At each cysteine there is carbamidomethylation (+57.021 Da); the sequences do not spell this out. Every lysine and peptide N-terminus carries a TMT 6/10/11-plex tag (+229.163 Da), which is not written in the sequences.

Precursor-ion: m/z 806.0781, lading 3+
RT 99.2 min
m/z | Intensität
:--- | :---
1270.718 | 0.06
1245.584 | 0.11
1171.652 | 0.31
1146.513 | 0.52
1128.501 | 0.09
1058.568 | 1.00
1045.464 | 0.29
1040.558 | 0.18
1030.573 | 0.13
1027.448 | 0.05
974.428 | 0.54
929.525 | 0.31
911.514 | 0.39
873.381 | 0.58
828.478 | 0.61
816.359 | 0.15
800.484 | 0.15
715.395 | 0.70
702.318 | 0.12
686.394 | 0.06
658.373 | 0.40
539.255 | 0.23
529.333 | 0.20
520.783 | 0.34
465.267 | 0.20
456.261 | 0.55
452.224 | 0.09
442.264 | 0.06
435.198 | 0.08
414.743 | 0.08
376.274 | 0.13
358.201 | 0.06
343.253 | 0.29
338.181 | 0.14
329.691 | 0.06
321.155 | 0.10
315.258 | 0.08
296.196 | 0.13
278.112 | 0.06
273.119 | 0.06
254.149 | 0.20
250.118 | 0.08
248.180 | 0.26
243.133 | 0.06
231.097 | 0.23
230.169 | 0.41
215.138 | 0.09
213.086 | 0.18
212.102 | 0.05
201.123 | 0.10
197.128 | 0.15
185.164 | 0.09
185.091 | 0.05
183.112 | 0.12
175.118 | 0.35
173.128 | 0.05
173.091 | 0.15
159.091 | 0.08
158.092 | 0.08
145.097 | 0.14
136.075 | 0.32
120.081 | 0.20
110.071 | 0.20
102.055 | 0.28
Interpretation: LWEGLTELVTATGNYSNYR
Conf.: 99%
Modified residues: only the fixed ones | Formula: C106[13C]4H167N26[15N]O34 | Error: -6.1 ppm | Backbone bonds with an ion: 18 of 18 | From protein: RAS guanyl-releasing protein 2 (Rasgrp2, Q9QUG9) | Protein positions: 272-290
Explained peaks:
* 102.06 = imm(E)
* 136.08 = imm(Y)
* 145.10 = internal TA-CO
* 158.09 = y1-NH3
* 159.09 = imm(W)
* 173.09 = internal TA
* 173.13 = internal VT-CO
* 175.12 = y1
* 183.11 = internal VT-H2O
* 197.13 = internal LT-H2O
* 201.12 = internal VT
* 213.09 = internal TE-H2O
* 215.14 = internal LT
* 230.17 = tag ion
* 231.10 = internal TE
* 243.13 = internal EL
* 250.12 = internal NY-CO
* 273.12 = internal TGN
* 278.11 = internal NY
* 315.26 = a1
* 321.16 = y2-NH3
* 338.18 = y2
* 343.25 = b1
* 435.20 = y3-NH3
* 452.22 = y3
* 529.33 = b2
* 539.26 = y4
* 658.37 = b3
* 702.32 = y5
* 715.40 = b4
* 800.48 = a5
* 816.36 = y6
* 828.48 = b5
* 873.38 = y7
* 911.51 = b6-H2O
* 929.53 = b6
* 974.43 = y8
* 1027.45 = y9-H2O
* 1030.57 = a7
* 1040.56 = b7-H2O
* 1045.46 = y9
* 1058.57 = b7
* 1128.50 = y10-H2O
* 1146.51 = y10
* 1171.65 = b8
* 1245.58 = y11
* 1270.72 = b9

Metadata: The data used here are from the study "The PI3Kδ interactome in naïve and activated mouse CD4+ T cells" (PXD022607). The sample was sourced from Mus musculus. Sample conditions: material: CD4+ T cell blasts; extract: streptavidin affinity purification; mixed: p110δ-AviTag vs control pull-down, unstimulated vs TCR-stimulated. For digestion, trypsin was used. Fragment spectra were generated by HCD and measured on Q Exactive Plus.